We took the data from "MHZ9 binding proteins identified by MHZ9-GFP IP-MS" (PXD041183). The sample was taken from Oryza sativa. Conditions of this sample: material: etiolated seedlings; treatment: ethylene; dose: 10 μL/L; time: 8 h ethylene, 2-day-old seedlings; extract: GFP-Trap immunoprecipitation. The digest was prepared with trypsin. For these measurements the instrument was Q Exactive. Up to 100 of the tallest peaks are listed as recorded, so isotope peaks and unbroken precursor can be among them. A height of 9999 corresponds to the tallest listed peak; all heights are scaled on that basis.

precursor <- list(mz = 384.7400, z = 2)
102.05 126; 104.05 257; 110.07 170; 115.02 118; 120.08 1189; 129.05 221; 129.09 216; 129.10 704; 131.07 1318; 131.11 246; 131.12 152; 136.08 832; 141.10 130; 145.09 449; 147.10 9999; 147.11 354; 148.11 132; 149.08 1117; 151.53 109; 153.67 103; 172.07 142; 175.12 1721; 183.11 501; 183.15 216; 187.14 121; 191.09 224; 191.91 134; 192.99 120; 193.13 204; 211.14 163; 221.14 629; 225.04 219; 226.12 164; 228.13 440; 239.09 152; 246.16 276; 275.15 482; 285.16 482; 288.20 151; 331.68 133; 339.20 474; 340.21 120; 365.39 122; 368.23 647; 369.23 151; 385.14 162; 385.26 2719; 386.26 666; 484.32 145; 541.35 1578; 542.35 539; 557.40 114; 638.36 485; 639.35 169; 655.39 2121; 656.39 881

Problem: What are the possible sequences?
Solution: INGVPIR - confident, 98%

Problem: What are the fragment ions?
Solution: 175.12 y1+; 288.20 y2+; 541.35 y5+; 655.39 y6+; 228.13 b2+; 285.16 b3+; 368.23 y3-NH3+; 638.36 y6-NH3+; 369.23 y3-NH3+ M+1; 542.35 y5+ M+1; 656.39 y6+ M+1

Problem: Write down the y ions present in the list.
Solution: y1, y2, y5 and y6.

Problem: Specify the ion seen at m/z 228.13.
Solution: At m/z 228.13: b2+, corresponding to the first 2 residues (IN), charge 1+.